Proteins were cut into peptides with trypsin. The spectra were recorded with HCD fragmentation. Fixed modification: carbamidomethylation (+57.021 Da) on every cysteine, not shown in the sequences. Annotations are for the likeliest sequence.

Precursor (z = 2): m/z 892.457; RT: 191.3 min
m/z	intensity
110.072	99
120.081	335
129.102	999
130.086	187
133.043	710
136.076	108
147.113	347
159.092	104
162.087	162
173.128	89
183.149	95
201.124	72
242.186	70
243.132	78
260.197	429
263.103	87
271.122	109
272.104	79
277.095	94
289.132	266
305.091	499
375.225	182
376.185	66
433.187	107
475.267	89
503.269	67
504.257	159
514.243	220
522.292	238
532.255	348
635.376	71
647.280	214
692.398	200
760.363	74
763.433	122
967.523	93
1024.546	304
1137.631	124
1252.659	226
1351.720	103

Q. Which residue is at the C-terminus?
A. Lysine, symbol K.

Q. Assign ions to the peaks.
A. 120.081 Imm-F; 129.102 y1-H2O; 130.086 y1-NH3; 133.043 Imm-C(cam); 147.113 y1; 242.186 y2-H2O; 260.197 y2; 263.103 FD internal; 277.095 a3; 289.132 CK internal; 305.091 b3; 375.225 y3; 376.185 LFD internal; 433.187 b4; 504.257 a5; 514.243 b5-H2O; 522.292 y4; 532.255 b5; 635.376 y5; 647.280 b6; 692.398 y6; 760.363 b7; 763.433 y7; 967.523 y9; 1024.546 y10; 1137.631 y11; 1252.659 y12; 1351.720 y13

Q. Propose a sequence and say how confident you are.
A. SGCKVDLGGFAGLFDLK
Confidence in the match: near certain, 99%
Also possible: nothing close

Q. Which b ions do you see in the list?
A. b3, b4, b5, b6 and b7.

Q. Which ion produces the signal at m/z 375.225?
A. At m/z 375.225 the ion is y3, which denotes the last 3 residues (DLK), charge 1+.

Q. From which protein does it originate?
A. Trifunctional purine biosynthetic protein adenosine-3 (GART, P22102), residues 464 to 480.

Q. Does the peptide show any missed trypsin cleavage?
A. The peptide has 1, after K4.